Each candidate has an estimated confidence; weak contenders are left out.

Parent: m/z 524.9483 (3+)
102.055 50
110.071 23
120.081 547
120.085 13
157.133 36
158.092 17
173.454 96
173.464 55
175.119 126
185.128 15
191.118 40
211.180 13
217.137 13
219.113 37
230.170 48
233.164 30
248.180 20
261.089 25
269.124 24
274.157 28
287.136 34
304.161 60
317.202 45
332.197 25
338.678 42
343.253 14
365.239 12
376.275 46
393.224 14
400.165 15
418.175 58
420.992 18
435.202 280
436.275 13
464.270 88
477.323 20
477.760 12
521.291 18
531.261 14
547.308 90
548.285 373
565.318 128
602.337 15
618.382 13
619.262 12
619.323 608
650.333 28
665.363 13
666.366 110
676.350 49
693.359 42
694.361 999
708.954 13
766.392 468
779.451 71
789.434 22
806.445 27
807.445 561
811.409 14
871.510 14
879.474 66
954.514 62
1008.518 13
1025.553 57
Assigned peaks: 175.119 (y1); 304.161 (y2); 435.202 (y3); 548.285 (y4); 619.323 (y5); 766.392 (y6); 879.474 (y7); 1008.518 (y8); 317.202 (b1); 464.270 (b2); 565.318 (b3); 694.361 (b4); 807.445 (b5); 954.514 (b6); 1025.553 (b7); 158.092 (y1-NH3); 287.136 (y2-NH3); 418.175 (y3-NH3); 531.261 (y4-NH3); 547.308 (b3-H2O); 676.350 (b4-H2O); 789.434 (b5-H2O); 436.275 (a2); 666.366 (a4); 779.451 (a5); 157.133 (internal-AL-CO); 185.128 (internal-AL); 191.118 (internal-FA-CO); 219.113 (internal-FA); 261.089 (internal-ME); 332.197 (internal-LFA); 102.055 (E immonium); 120.081 (F immonium); 230.170 (tag ion)
Assignment: (tmt)-SFTELFALMER, 99%
Mods: a TMT 6/10/11-plex tag on the N-terminus
Calculated mass: 1571.8221 Da
Mass error: +0.6 ppm
Species: Homo sapiens
Order not fixed by the main ion series: none

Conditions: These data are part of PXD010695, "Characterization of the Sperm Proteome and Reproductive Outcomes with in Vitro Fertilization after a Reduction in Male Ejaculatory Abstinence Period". The sample material stems from Homo sapiens. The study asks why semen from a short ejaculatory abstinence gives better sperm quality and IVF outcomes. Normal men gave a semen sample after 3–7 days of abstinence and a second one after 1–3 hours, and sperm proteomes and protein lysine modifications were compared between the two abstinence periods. Experimental condition: material: sperm from semen; clinical group: normal. Digested with trypsin. Instrument: Orbitrap Fusion, HCD.